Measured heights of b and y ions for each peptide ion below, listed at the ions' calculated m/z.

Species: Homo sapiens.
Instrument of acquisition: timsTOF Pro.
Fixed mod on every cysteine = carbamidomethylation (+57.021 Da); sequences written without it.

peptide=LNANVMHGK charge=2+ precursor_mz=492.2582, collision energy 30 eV
<peaks>
341.193	100 <y3>
472.234	87 <y4>
512.283	88 <b5>
571.302	67 <y5>
685.345	96 <y6>
756.382	61 <y7>
837.404	9 <b8>
870.425	45 <y8>
</peaks>

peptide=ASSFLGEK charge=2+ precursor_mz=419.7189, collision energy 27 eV
<peaks>
276.155	67 <y2>
333.177	81 <y3>
393.177	42 <b4>
446.261	38 <y4>
593.329	86 <y5>
680.361	100 <y6>
767.393	93 <y7>
</peaks>

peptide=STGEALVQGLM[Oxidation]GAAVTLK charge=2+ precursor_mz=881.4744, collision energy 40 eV
<peaks>
246.108	100 <b3>
361.245	89 <y3>
446.188	49 <b5>
531.350	58 <y5>
559.272	100 <b6>
658.341	66 <b7>
659.409	42 <y7>
786.399	50 <b8>
806.444	92 <y8>
976.550	97 <y10>
1104.608	83 <y11>
1203.677	27 <y12>
1387.798	45 <y14>
</peaks>

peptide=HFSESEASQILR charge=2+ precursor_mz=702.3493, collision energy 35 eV
<peaks>
285.135	47 <b2>
372.167	64 <b3>
401.287	54 <y3>
616.378	43 <y5>
687.415	12 <y6>
816.457	38 <y7>
903.489	100 <y8>
1032.532	40 <y9>
1116.496	36 <b10>
1119.564	42 <y10>
1266.632	31 <y11>
</peaks>

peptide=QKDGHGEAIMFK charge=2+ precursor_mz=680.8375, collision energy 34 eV
<peaks>
294.181	69 <y2>
425.222	58 <y3>
566.268	100 <b5>
752.332	50 <b7>
795.407	51 <y7>
936.453	24 <b9>
1104.514	41 <y10>
</peaks>

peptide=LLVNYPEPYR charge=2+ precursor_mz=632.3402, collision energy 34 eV
<peaks>
227.175	20 <b2>
435.235	16 <y3>
440.287	22 <b4>
603.350	19 <b5>
661.330	100 <y5>
824.394	24 <y6>
938.437	15 <y7>
1037.505	7 <y8>
</peaks>

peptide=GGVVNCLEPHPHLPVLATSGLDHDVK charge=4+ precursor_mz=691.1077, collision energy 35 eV
<peaks>
578.304	80 <y11++>
613.294	40 <y5>
649.309	21 <b12++>
726.378	94 <y6>
783.400	46 <y7>
801.436	52 <y15++>
849.962	35 <y16++>
870.432	100 <y8>
971.479	43 <y9>
1042.516	79 <y10>
1088.081	99 <y20++>
1155.600	88 <y11>
1352.697	89 <y25++>
</peaks>

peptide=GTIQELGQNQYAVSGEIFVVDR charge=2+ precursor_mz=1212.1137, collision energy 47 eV
<peaks>
488.283	88 <y4>
529.262	56 <b5>
635.351	65 <y5>
642.346	54 <b6>
748.435	20 <y6>
877.478	58 <y7>
934.499	72 <y8>
941.469	26 <b9>
1021.531	43 <y9>
1069.527	8 <b10>
1191.637	70 <y11>
1303.628	92 <b12>
1354.700	57 <y12>
1402.696	100 <b13>
</peaks>